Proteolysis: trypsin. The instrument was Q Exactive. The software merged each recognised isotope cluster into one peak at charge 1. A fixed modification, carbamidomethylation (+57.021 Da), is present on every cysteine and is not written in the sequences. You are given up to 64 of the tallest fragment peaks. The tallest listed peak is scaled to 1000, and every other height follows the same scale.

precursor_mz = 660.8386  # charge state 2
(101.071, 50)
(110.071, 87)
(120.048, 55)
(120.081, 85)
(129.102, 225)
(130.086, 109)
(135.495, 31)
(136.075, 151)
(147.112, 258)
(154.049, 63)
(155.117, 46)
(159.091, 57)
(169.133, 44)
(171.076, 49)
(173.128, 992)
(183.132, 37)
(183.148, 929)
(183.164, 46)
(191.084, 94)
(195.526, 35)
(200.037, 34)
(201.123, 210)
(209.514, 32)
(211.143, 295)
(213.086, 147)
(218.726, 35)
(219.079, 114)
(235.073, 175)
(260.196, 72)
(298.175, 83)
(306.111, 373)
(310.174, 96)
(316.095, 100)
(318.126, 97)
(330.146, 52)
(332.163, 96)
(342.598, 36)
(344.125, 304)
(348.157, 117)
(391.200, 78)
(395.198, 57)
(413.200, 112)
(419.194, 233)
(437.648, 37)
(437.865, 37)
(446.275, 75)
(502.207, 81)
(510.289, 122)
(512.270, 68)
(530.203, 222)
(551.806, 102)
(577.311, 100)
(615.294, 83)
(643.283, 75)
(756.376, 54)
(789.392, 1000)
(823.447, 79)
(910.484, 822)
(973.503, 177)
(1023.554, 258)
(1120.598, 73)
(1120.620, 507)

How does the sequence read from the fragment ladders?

The precursor m/z of 660.8386 at charge 2+ translates to a neutral mass of 1319.663 Da.

Reading the y ions from the C-terminus, with water plus a proton (19.018) as the start:
y1 147.112: +128.094 = K
y2 260.196: +113.084 = L/I
y3 446.275: +186.079 = W
y4 577.311: +131.036 = M
y6 789.392: +212.081 = a gap that could be D + P
y8 973.503: +184.111 = a gap that could be A + L/I
Gap from the last y ion to MH+: 347.17 = a gap (residues unknown)

b series (read from the N-terminus; start 1.007, a proton):
b2 201.123: +200.116 = a gap that could be L/I + S, or T + V
b3 348.157: +147.034 = M(+15.99)
b4 419.194: +71.037 = A

Joining the ladders at b 419.194 and y 789.392: 113.09 = L/I

Partial sequence: [gap 200.116]M(+15.99)AL[gap 212.081]MWLK. I and L are not distinguished.

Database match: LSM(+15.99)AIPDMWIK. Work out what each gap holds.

- LS: calculated 200.116, observed 200.116
- PD: calculated 212.080, observed 212.081
Its calculated mass is 1319.662 Da, and the precursor gives 1319.663.

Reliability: 99%
Assigned peaks: y1 at 147.112, y2 at 260.196, y3 at 446.275, y4 at 577.311, y6 at 789.392, y6++ at 395.198, y8 at 973.503, b2 at 201.123, b3 at 348.157, b4 at 419.194, y1-H2O at 129.102, y1-NH3 at 130.086, b3-H2O at 330.146, a2 at 173.128, a4 at 391.200, int. SM(+15.99)A at 306.111, int. M(+15.99)AI at 332.163, int. PDM at 344.125, int. PDMW at 530.203, int. PDMWI at 643.283, immonium W at 159.091